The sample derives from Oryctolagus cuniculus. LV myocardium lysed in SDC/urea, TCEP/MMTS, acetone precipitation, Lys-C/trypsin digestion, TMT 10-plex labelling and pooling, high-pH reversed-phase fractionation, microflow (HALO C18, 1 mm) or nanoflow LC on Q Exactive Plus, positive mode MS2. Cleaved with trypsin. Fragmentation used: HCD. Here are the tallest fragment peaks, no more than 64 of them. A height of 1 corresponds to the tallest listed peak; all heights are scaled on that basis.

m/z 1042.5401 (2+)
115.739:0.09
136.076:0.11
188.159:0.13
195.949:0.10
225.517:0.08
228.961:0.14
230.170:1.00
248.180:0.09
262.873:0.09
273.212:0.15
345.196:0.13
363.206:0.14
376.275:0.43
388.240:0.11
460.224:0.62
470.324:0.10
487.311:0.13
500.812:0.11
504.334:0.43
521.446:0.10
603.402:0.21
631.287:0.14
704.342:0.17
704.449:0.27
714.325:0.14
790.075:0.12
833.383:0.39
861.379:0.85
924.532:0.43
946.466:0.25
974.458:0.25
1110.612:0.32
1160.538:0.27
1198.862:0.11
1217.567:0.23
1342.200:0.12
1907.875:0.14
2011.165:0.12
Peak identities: y1 at 376.28, y2 at 504.33, y3 at 603.40, y4 at 704.45, y6 at 924.53, y7 at 1110.61, b1 at 345.20, b2 at 460.22, b4 at 631.29, b6 at 861.38, b7 at 974.46, b8 at 1160.54, b9 at 1217.57, y2-NH3 at 487.31, b5-H2O at 714.33, a6 at 833.38, a7 at 946.47, Y immonium at 136.08, whole tag at 230.17
Rank 1: [+229.1629]-DDGNTEIWGYTVQK[+229.1629]
Confidence in the match: high
Precursor error: +1.4 ppm | Matched intensity: 75% | Bonds covered: 11 of 13 | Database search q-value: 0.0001 | Protein match: Myosin-binding protein C, cardiac-type (MYBPC3, A0A5F9D9Z5) | Protein positions: 1067-1080 | Residues whose order the peaks leave open: G3-N4, T5-E6